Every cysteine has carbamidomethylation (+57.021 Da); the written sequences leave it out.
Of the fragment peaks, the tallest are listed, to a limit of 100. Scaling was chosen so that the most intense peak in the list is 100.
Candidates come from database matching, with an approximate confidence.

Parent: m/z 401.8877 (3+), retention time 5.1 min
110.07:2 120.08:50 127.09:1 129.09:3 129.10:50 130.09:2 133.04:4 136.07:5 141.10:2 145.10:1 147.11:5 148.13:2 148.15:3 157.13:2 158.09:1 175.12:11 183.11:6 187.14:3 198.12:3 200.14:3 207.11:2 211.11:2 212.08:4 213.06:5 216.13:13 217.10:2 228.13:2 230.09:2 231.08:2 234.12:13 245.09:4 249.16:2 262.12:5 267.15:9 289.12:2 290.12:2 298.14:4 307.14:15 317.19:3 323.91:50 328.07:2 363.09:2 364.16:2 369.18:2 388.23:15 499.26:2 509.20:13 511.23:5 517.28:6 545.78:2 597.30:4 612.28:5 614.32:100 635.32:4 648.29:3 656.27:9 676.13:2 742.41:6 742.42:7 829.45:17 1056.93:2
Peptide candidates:
1. INFSKPEAAAR: confident
Modified residues: none
Elemental formula: C53H86N16O16
Calculated mass: 1202.6408 Da
Intensity explained: 52%
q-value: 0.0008
Identified fragments:
175.12 → y1
317.19 → y3
388.23 → y4
517.28 → y5
614.32 → y6
742.42 → y7
829.45 → y8
545.78 → y10^2
228.13 → b2
158.09 → y1-NH3
499.26 → y5-H2O
597.30 → y6-NH3
211.11 → b2-NH3
200.14 → a2
198.12 → int. SK-H2O
216.13 → int. SK
234.12 → int. NF-CO
262.12 → int. NF
298.14 → int. PEA
120.08 → imm. F

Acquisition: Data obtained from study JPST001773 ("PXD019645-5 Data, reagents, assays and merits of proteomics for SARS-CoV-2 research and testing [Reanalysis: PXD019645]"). Digestion enzyme: trypsin. Data acquired on Orbitrap Fusion Lumos.